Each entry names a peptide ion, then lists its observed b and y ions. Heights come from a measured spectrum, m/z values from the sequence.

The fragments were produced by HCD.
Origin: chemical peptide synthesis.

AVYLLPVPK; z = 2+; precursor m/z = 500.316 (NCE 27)
mz 171.113 | i 300 | ion b(2)
mz 244.166 | i 260 | ion y(2)
mz 334.176 | i 170 | ion b(3)
mz 415.263 | i 230 | ion y(7)^2
mz 440.287 | i 360 | ion y(4)
mz 447.260 | i 80 | ion b(4)
mz 464.797 | i 10 | ion y(8)^2
mz 553.371 | i 460 | ion y(5)
mz 560.344 | i 30 | ion b(5)
mz 666.455 | i 360 | ion y(6)
mz 829.518 | i 999 | ion y(7)

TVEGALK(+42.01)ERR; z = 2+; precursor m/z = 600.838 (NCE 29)
mz 175.119 | i 350 | ion y(1)
mz 201.123 | i 420 | ion b(2)
mz 330.166 | i 60 | ion b(3)
mz 331.220 | i 519 | ion y(2)
mz 436.259 | i 999 | ion y(7)^2
mz 458.225 | i 70 | ion b(5)
mz 500.780 | i 260 | ion y(8)^2
mz 550.315 | i 40 | ion y(9)^2
mz 571.309 | i 30 | ion b(6)
mz 870.457 | i 70 | ion b(8)
mz 871.511 | i 30 | ion y(7)
mz 1000.553 | i 100 | ion y(8)
mz 1026.558 | i 170 | ion b(9)

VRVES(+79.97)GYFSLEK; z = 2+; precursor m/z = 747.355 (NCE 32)
mz 147.113 | i 999 | ion y(1)
mz 256.177 | i 200 | ion b(2)
mz 276.155 | i 889 | ion y(2)
mz 355.245 | i 70 | ion b(3)
mz 389.239 | i 260 | ion y(3)
mz 476.271 | i 500 | ion y(4)
mz 484.288 | i 310 | ion b(4)
mz 623.340 | i 280 | ion y(5)
mz 786.403 | i 70 | ion y(6)
mz 843.425 | i 340 | ion y(7)
mz 871.371 | i 430 | ion b(7)
mz 1018.439 | i 280 | ion b(8)
mz 1105.471 | i 210 | ion b(9)
mz 1347.598 | i 200 | ion b(11)

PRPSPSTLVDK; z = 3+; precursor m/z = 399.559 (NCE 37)
mz 147.113 | i 380 | ion y(1)
mz 176.111 | i 10 | ion b(3)^2
mz 219.627 | i 150 | ion b(4)^2
mz 237.650 | i 10 | ion y(4)^2
mz 254.161 | i 949 | ion b(2)
mz 262.140 | i 799 | ion y(2)
mz 268.153 | i 40 | ion b(5)^2
mz 311.669 | i 10 | ion b(6)^2
mz 351.214 | i 30 | ion b(3)
mz 361.208 | i 370 | ion y(3)
mz 438.246 | i 999 | ion b(4)
mz 474.292 | i 140 | ion y(4)
mz 575.340 | i 70 | ion y(5)
mz 622.331 | i 60 | ion b(6)
mz 662.372 | i 60 | ion y(6)
mz 723.378 | i 40 | ion b(7)

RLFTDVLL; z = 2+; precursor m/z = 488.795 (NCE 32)
mz 132.102 | i 220 | ion y(1)
mz 245.186 | i 140 | ion y(2)
mz 417.261 | i 20 | ion b(3)
mz 518.309 | i 10 | ion b(4)
mz 633.336 | i 999 | ion b(5)
mz 732.404 | i 949 | ion b(6)
mz 845.488 | i 340 | ion b(7)

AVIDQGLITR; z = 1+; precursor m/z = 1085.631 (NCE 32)
mz 171.113 | i 20 | ion b(2)
mz 175.119 | i 130 | ion y(1)
mz 276.167 | i 30 | ion y(2)
mz 284.197 | i 30 | ion b(3)
mz 389.251 | i 20 | ion y(3)
mz 399.224 | i 20 | ion b(4)
mz 527.282 | i 50 | ion b(5)
mz 559.356 | i 40 | ion y(5)
mz 584.304 | i 140 | ion b(6)
mz 687.415 | i 999 | ion y(6)
mz 697.388 | i 100 | ion b(7)
mz 802.442 | i 30 | ion y(7)
mz 810.472 | i 30 | ion b(8)
mz 915.526 | i 10 | ion y(8)